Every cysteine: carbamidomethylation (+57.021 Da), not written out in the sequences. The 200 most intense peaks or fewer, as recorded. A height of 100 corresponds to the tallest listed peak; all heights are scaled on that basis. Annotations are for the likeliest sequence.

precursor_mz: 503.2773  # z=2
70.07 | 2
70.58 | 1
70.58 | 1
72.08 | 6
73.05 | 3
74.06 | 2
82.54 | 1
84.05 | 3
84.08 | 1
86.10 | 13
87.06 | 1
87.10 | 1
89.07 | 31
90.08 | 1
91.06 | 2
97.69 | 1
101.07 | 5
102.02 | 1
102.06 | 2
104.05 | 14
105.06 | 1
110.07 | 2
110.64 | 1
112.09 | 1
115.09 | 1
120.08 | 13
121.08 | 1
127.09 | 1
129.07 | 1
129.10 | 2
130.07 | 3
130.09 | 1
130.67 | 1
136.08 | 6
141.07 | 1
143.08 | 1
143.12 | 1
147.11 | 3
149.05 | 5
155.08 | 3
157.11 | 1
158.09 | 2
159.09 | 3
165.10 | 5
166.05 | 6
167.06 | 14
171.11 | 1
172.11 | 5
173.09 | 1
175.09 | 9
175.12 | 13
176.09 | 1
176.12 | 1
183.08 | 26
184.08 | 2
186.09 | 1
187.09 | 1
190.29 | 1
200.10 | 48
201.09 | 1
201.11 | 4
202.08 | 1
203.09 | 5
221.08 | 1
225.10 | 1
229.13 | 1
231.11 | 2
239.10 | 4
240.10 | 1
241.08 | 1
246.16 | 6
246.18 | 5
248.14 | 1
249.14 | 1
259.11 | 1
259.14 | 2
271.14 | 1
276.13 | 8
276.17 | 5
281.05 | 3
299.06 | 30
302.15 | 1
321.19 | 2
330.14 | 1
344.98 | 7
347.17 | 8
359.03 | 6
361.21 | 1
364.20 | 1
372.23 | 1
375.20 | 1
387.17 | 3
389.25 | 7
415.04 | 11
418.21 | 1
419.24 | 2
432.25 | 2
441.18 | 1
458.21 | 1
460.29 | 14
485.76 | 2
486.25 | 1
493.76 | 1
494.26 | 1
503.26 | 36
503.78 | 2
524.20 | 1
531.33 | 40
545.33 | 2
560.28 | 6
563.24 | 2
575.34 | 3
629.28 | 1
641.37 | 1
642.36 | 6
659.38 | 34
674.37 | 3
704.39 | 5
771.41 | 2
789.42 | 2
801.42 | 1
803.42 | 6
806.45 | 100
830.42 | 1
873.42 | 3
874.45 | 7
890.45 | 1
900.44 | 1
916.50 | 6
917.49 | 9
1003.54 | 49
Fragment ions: 74.06 imm(T), 84.05 imm(Q-NH3), 86.10 imm(L/I), 87.10 imm(L/I) M+1, 101.07 imm(Q), 112.09 imm(R-NH3), 115.09 int. AA-CO, 120.08 imm(F), 121.08 imm(F) M+1, 143.08 int. AA, 157.11 y(1)-H2O, 158.09 y(1)-NH3, 172.11 a(2), 175.12 y(1), 176.12 y(1) M+1, 183.08 b(2)-NH3, 184.08 b(2)-NH3 M+1, 200.10 b(2), 201.11 b(2) M+1, 248.14 int. QF-CO, 259.14 y(2)-NH3, 271.14 int. QAA, 276.13 int. QF, 276.17 y(2), 321.19 y(6)-H2O++, 330.14 b(3)-NH3, 347.17 b(3), 372.23 y(3)-NH3, 389.25 y(3), 418.21 int. FQAA, 458.21 b(4)-NH3, 460.29 y(4), 531.33 y(5), 641.37 y(6)-H2O, 642.36 y(6)-NH3, 659.38 y(6), 789.42 y(7)-NH3, 806.45 y(7), 916.50 y(8)-H2O, 917.49 y(8)-NH3
Proposed sequence: AQFQAALTR 99%
Mods: none
Formula: C44H72N14O13
Calculated mass: 1004.5403 Da
Intensity explained: 52%
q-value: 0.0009

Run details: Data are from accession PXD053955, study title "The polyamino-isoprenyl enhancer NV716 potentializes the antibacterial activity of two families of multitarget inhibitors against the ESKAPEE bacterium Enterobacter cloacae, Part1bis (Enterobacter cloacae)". The sample originates from Enterobacter cloacae. Experimental condition: strain: ATCC 23355; material: cell lysate; extract: streptavidin enrichment of click-labelled proteins. The digesting enzyme was trypsin. Note that the instrument was Q Exactive Plus. Processing: isotope clusters collapsed and converted to charge 1; other peaks left as measured.